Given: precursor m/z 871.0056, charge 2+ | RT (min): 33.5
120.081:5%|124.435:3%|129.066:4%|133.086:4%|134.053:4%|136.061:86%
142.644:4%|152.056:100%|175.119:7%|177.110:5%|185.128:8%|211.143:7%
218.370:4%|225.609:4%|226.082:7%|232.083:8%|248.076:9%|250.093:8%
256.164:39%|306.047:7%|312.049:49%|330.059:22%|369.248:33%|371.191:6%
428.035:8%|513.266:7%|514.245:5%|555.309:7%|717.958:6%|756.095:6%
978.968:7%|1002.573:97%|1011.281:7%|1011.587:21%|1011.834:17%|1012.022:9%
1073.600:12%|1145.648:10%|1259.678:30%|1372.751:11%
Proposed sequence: ALALIDAAPAGVLATAFR
Confidence: probable
PTMs: none
Calculated mass: 1739.9934 Da
Precursor error: +1.9 ppm
Backbone bonds with an ion: 7 of 17
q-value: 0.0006
Organism: Caulobacter vibrioides
Observed mass: 1739.997 Da
Residues whose order the peaks leave open: A1-L2, D6-A7, P9-F17
Annotated peaks: y10 at 1002.573, b3 at 256.164, b4 at 369.248, y13 at 1259.678, y11 at 1073.600, y14 at 1372.751, b2 at 185.128, y1 at 175.119, int. IDAA at 371.191, imm(F) at 120.081

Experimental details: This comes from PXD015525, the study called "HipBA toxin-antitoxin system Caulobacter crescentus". Source species: Caulobacter vibrioides NA1000. Conditions of this sample: strain: NA1000; material: cells; genotype: wild type; time: exponential phase; medium: PYE; extract: SCX fraction, IMAC phosphopeptide enrichment. Cleavage enzyme: trypsin. These are HCD spectra acquired on Q Exactive.